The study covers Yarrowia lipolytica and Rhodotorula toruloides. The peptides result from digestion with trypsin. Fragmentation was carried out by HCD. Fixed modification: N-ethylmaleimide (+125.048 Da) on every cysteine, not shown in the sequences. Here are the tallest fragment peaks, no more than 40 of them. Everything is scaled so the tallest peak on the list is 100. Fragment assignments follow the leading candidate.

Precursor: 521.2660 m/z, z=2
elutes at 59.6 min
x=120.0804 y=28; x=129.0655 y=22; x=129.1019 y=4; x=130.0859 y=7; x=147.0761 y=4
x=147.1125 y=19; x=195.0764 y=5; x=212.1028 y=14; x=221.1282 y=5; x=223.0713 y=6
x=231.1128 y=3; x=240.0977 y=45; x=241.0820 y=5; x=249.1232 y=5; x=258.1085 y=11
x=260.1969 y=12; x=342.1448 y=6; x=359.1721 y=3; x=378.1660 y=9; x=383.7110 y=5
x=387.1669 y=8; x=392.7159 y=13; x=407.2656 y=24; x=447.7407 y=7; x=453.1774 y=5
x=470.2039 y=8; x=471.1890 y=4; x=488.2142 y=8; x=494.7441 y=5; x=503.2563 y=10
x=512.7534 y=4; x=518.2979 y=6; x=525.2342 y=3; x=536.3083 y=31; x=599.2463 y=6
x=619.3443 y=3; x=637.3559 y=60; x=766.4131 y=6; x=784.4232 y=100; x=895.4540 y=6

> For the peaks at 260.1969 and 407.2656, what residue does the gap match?
Gap of 147.0687 observed, consistent with residue mass 147.0684 for phenylalanine (F).

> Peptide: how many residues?
Peptide length = 8 residues.

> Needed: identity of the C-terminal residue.
K, lysine.

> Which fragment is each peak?
147.1125 y1, 260.1969 y2, 407.2656 y3, 536.3083 y4, 637.3559 y5, 784.4232 y6, 392.7159 y6++, 258.1085 b2, 129.1019 y1-H2O, 130.0859 y1-NH3, 518.2979 y4-H2O, 619.3443 y5-H2O, 766.4131 y6-H2O, 383.7110 y6-H2O++, 895.4540 y7-NH3, 447.7407 y7-H2O++, 240.0977 b2-H2O, 241.0820 b2-NH3, 387.1669 b3-H2O, 488.2142 b4-H2O, 512.7534 prec-NH3++, 221.1282 internal-FT-CO, 231.1128 internal-FT-H2O, 249.1232 internal-FT, 378.1660 internal-FTE, 525.2342 internal-FTEF, 120.0804 imm(F)

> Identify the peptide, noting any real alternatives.
- EQFTEFLK	confident, 99%

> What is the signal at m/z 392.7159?
Peak m/z 392.7159 -> y6++: the last 6 residues (FTEFLK), charge 2+.